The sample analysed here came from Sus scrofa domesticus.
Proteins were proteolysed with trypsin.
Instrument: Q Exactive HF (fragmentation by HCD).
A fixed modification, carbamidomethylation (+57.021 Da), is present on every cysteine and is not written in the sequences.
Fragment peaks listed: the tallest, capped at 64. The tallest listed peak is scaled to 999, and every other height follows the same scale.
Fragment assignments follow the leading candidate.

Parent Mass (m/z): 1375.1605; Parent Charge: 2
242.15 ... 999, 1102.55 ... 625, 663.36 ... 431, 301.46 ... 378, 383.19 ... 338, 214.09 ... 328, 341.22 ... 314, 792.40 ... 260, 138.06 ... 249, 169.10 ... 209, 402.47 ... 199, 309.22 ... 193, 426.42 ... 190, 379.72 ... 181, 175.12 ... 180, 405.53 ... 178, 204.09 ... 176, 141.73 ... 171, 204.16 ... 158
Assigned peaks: y(1) +R = 175.12, y(6) = 663.36, y(7) +E = 792.40, y(11) = 1102.55, b(2) +LQ = 242.15, b(3) +V = 341.22, int. PA = 169.10, int. PAVD = 383.19
Putative peptide: LQVEPAVDTSGVQCYGPGVEGQGVFR (60%)